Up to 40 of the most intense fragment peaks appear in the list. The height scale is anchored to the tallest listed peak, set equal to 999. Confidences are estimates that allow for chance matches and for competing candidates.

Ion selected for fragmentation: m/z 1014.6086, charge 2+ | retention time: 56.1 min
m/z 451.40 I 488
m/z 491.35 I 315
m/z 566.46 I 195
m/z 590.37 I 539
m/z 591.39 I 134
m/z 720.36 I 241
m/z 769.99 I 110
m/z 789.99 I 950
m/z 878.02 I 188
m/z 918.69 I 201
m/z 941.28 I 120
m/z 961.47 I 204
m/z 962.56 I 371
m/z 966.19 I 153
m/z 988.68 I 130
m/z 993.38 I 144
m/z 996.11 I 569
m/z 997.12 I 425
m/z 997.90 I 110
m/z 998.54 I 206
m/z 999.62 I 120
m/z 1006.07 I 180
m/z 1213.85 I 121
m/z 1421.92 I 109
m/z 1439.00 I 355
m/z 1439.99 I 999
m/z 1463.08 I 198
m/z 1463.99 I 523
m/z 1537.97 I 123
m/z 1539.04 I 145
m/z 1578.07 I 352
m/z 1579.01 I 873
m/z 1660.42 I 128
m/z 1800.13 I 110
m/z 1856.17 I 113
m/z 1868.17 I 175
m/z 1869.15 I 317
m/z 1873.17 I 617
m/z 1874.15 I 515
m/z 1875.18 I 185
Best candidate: (tmtpro)-GEVPETLK(tmtpro)DK(tmtpro)
Match confidence: 99%
Modified residues: a TMTpro tag on the N-terminus, a TMTpro tag on K8 and a TMTpro tag on K10; Elemental formula: C72[13C]21H157N15[15N]6O27; Calculated monoisotopic mass: 2027.2084 Da; Share of listed intensity explained: 29%; Backbone bonds with an ion: 5 of 9; Observed mass: 2027.203 Da
Assignments:
- 451.40: y1
- 491.35: b2
- 566.46: y2
- 590.37: b3
- 591.39: b3 isotope
- 720.36: y7 2+
- 998.54: y3
- 999.62: y3 isotope
- 1421.92: y7-NH3
- 1439.00: y7
- 1463.08: b8
- 1537.97: y8
- 1539.04: y8 isotope
- 1578.07: b9

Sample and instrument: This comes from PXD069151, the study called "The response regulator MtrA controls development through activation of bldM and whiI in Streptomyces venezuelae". Material from Streptomyces venezuelae was analysed. Recorded for this sample: strain: NRRL B-65442; material: mycelium from agar colonies; time: 5 days; mixed channels: wild type and mtrA deletion, each on MYM agar and R2YE agar; genome: NZ_CP018074.1. Digestion enzyme: trypsin. MS2 spectra: CID, acquired on Orbitrap Eclipse. Low-resolution MS/MS; allow 0.5 m/z on fragment masses.